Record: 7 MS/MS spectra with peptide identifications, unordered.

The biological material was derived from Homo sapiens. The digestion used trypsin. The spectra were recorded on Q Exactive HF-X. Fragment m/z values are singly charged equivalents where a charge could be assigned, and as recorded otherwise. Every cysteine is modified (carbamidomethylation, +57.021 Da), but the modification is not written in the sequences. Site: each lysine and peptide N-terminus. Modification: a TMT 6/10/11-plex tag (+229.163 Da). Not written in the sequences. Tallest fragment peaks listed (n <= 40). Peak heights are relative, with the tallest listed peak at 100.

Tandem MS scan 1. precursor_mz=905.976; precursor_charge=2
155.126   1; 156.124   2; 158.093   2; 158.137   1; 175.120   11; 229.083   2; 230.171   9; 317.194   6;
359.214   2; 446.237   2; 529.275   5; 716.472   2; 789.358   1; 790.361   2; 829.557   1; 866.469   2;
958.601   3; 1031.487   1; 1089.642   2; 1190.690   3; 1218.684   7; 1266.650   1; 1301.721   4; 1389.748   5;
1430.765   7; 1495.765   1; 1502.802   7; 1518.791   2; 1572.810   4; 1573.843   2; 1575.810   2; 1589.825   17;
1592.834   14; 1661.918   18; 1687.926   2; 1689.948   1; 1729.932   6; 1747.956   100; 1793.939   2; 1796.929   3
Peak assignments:
mz,ion
175.12,y1
317.19,y3
446.24,y4
359.21,b1
716.47,b2
829.56,b3
958.60,b4
1089.64,b5
1218.68,b6
158.09,y1-NH3
529.28,y5-CH4SO
789.36,y7-CH4SO
1031.49,y9-CH4SO
1301.72,b7-CH4SO
1430.77,b8-CH4SO
1190.69,a6
230.17,cleaved tag
Match: EKLEMEM[Oxidation]EAAR (90%)

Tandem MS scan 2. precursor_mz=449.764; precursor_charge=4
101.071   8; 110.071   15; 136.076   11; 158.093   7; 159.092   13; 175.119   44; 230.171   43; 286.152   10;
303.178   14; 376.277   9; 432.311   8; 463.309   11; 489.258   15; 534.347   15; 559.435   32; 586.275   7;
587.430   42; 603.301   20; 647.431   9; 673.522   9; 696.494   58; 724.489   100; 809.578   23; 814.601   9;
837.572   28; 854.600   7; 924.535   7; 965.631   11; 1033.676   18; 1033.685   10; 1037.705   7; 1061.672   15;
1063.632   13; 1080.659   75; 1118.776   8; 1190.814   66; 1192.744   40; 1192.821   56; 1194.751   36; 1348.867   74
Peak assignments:
mz,ion
175.12,y1
303.18,y2
489.26,y3
603.30,y4
587.43,b1
724.49,b2
837.57,b3
965.63,b4
1080.66,b5
158.09,y1-NH3
286.15,y2-NH3
586.28,y4-NH3
1063.63,b5-NH3
559.44,a1
696.49,a2
809.58,a3
101.07,Q immonium
110.07,H immonium
159.09,W immonium
230.17,cleaved tag
Match: KHIQDLNWQR (99%)

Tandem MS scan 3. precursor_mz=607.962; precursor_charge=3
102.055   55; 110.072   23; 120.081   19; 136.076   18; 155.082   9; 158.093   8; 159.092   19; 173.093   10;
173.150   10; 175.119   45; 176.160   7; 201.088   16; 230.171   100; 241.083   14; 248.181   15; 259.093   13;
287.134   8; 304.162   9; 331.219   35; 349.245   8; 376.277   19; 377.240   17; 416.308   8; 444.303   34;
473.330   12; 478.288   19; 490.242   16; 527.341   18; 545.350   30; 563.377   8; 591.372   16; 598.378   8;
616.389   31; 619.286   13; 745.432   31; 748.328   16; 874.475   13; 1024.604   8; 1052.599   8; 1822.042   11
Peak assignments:
mz,ion
175.12,y1
304.16,y2
490.24,y3
619.29,y4
748.33,y5
331.22,b1
444.30,b2
545.35,b3
616.39,b4
745.43,b5
874.48,b6
158.09,y1-NH3
287.13,y2-NH3
527.34,b3-H2O
598.38,b4-H2O
416.31,a2
155.08,int. TA-H2O
173.09,int. TA
201.09,int. AE
241.08,int. EE-H2O
259.09,int. EE
102.06,E immonium
159.09,W immonium
230.17,cleaved tag
Match: TLTAEEAEEEWER (99%)

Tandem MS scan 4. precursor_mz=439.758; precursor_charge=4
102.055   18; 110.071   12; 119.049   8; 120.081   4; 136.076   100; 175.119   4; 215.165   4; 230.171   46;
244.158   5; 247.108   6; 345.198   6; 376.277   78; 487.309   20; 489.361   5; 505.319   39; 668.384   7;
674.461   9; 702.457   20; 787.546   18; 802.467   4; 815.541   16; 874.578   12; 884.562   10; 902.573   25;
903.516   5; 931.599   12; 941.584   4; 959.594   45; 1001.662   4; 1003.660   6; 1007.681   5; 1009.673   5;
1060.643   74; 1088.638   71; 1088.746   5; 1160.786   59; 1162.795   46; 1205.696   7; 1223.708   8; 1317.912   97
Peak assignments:
mz,ion
376.28,y1
505.32,y2
668.38,y3
345.20,b1
702.46,b2
815.54,b3
902.57,b4
959.59,b5
1088.64,b6
487.31,y2-H2O
244.16,y2-H2O²⁺
884.56,b4-H2O
941.58,b5-H2O
674.46,a2
787.55,a3
874.58,a4
931.60,a5
1060.64,a6
102.06,E immonium
136.08,Y immonium
230.17,cleaved tag
Match: DKLSGEYEK (99%)

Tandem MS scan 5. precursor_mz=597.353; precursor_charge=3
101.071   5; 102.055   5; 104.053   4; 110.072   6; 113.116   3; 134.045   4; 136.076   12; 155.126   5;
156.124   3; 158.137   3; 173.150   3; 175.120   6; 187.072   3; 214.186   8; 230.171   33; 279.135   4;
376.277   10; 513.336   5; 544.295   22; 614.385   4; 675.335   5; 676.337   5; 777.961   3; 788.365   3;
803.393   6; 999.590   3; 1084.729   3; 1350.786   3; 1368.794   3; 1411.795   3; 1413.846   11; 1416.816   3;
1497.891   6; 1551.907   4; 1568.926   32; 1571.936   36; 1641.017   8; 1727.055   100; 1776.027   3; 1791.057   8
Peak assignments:
mz,ion
376.28,y1
513.34,y2
614.39,y3
1084.73,y5
1413.85,y8
999.59,b5-CH4SO
1350.79,b8-CH4SO
102.06,E immonium
104.05,M immonium
110.07,H immonium
230.17,cleaved tag
Match: M[Oxidation]AEEKLTHK (90%)

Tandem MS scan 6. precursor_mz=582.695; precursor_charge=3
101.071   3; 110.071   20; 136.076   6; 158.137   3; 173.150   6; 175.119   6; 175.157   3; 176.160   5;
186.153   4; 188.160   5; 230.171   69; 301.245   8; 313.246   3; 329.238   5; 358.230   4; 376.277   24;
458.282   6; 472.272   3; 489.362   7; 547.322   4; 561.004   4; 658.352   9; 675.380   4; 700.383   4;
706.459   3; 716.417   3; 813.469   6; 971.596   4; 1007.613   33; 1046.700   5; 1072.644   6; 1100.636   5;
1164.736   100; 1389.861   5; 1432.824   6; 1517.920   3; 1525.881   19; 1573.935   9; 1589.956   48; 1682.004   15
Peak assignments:
mz,ion
376.28,y1
1046.70,y5
358.23,b1
472.27,b2
700.38,b4
813.47,b5
101.07,Q immonium
230.17,cleaved tag
Match: QNVELKAEK (90%)

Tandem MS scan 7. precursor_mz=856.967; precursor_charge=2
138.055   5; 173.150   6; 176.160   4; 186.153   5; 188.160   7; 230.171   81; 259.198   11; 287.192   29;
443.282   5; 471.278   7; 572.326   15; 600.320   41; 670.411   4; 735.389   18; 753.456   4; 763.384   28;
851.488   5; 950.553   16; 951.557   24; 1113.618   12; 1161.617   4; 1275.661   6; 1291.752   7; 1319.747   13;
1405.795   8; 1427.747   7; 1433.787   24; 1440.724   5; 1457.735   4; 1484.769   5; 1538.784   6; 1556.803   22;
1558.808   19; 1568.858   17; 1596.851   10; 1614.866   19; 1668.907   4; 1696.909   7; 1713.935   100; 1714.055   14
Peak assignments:
mz,ion
950.55,y6
1113.62,y7
287.19,b1
471.28,b3
600.32,b4
763.38,b5
259.20,a1
443.28,a3
572.33,a4
735.39,a5
670.41,int. PTKN
230.17,cleaved tag
Match: GPSEYPTKNYV (90%)